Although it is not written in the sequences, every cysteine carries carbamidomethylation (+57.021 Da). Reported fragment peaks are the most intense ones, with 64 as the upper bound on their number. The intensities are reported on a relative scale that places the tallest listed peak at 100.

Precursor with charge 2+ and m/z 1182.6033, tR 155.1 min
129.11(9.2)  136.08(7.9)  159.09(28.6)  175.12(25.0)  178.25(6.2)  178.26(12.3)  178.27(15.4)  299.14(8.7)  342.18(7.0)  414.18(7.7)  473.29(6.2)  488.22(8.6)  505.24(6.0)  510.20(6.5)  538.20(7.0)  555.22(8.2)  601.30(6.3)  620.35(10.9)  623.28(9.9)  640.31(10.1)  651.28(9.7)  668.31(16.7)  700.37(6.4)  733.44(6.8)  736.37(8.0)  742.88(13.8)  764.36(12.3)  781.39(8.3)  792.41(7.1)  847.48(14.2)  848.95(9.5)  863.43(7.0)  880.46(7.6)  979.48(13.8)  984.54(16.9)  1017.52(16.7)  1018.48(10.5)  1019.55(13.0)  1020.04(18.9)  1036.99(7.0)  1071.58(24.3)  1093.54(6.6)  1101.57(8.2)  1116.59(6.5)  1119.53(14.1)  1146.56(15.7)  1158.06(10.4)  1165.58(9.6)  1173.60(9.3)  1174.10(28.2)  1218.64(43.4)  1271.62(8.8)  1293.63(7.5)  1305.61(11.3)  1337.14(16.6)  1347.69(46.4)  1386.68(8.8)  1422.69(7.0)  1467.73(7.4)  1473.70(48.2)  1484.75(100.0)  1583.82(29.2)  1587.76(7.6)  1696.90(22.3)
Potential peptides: {"YYGGNILVHEFSHNIFNALR": "99%"}
PTMs: none; Theoretical neutral mass: 2363.1811 Da; Precursor mass error: +4.6 ppm; Matched intensity: 62%; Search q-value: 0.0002; Species: Rhizobium etli
Assignments: 1484.75 is y12, 1347.69 is y11, 1218.64 is y10, 1583.82 is y13, 1174.10 is prec-NH3++, 175.12 is y1, 1071.58 is y9, 1696.90 is y14, 984.54 is y8, 1017.52 is b9, 668.31 is b6, 1146.56 is b10, 847.48 is y7, 742.88 is y12++, 764.36 is b7-NH3, 620.35 is y5, 640.31 is a6, 651.28 is b6-NH3, 848.95 is y14++, 1173.60 is prec-H2O++, 299.14 is a2, 781.39 is b7, 555.22 is b5, 136.08 is Y immonium, 414.18 is int(HEF), 880.46 is b8, 1293.63 is b11, 1467.73 is y12-NH3, 792.41 is y13++, 342.18 is int(GGNI), 538.20 is b5-NH3, 863.43 is b8-NH3, 733.44 is y6, 473.29 is y4

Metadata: Organism(s): Rhizobium etli CFN 42. Sample conditions: strain: CFN42; material: bacteroids from root nodules; setting: symbiosis with Phaseolus vulgaris; time: 18 days post-inoculation. The proteins were cleaved with trypsin. Spectra were recorded on LTQ using HCD fragmentation.